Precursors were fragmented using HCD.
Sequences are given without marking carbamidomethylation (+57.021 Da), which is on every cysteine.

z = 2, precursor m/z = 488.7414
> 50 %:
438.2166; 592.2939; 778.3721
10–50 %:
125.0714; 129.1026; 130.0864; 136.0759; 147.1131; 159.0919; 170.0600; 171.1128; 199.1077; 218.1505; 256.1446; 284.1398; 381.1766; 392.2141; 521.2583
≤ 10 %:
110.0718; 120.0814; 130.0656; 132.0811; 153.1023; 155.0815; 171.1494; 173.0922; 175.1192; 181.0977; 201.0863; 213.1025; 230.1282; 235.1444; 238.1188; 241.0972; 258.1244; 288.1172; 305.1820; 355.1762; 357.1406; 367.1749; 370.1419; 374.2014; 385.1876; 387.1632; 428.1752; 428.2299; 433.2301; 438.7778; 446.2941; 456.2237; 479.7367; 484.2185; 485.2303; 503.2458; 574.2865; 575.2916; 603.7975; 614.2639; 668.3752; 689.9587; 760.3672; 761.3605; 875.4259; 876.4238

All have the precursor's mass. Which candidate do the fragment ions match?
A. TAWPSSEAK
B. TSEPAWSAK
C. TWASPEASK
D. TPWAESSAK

Final answer: D, TPWAESSAK.

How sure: almost certain
Explained peaks: y1-H2O (129.1026); y1-NH3 (130.0864); y1 (147.1131); Imm-W (159.0919); a2 (171.1128); internal AE-CO (173.0922); b2-H2O (181.0977); b2 (199.1077); internal AE (201.0863); y2 (218.1505); internal WA-CO (230.1282); internal PW-CO (256.1446); internal WA (258.1244); internal PW (284.1398); internal AES (288.1172); y3 (305.1820); internal PWA (355.1762); b3-H2O (367.1749); y4-H2O (374.2014); y7-NH3++ (381.1766); b3 (385.1876); internal WAE (387.1632); y4 (392.2141); a4 (428.2299); y8++ (438.2166); b4 (456.2237); precursor-H2O++ (479.7367); internal PWAE (484.2185); y5-H2O (503.2458); y5 (521.2583); y6-H2O (574.2865); y6 (592.2939); y7-H2O (760.3672); y7 (778.3721); y8 (875.4259)